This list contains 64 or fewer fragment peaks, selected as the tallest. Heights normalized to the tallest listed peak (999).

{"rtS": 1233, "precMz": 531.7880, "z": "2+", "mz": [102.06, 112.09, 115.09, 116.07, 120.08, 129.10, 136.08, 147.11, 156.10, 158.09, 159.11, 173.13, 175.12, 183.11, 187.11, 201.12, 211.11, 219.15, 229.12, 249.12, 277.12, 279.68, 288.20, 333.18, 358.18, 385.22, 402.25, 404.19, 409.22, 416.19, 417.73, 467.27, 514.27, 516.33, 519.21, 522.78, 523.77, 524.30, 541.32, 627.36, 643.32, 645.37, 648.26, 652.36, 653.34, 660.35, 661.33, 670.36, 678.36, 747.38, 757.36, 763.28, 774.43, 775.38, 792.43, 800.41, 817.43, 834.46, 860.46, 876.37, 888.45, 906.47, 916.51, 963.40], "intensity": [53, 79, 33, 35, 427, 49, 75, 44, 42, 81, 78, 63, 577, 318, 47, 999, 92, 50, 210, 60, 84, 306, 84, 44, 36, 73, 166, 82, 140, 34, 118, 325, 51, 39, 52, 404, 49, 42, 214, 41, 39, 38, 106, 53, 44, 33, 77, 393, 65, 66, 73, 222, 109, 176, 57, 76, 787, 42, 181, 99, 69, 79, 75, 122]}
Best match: EVFERNIR
Assignment confidence: 99%
Mods: none
Molecular formula: C46H75N15O14
Matched intensity: 73%
Observed mass: 1061.561 Da
Stretches of unproven order: F3-E4
Labelled peaks: 175.12: y1, 288.20: y2, 402.25: y3, 279.68: y4^2, 834.46: y6, 417.73: y6^2, 467.27: y7^2, 229.12: b2, 661.33: b5, 775.38: b6, 888.45: b7, 158.09: y1-NH3, 385.22: y3-NH3, 541.32: y4-NH3, 670.36: y5-NH3, 817.43: y6-NH3, 409.22: y6-NH3^2, 916.51: y7-NH3, 211.11: b2-H2O, 358.18: b3-H2O, 643.32: b5-H2O, 757.36: b6-H2O, 102.06: a1, 201.12: a2, 747.38: a6, 860.46: a7, 522.78: prec-H2O^2, 249.12: internal FE-CO, 277.12: internal FE, 112.09: imm(R-NH3), 120.08: imm(F)
Apparently also in the isolation window: VSLDEDNDR/2 at m/z 531.74, with 187.11: b2, 404.19: y3, 519.21: y4, 648.26: y5, 763.28: y6, 876.37: y7, 963.40: y8

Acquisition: Experimental condition: run type: standard. Fragmentation mode: HCD. The peptides are synthetic standards.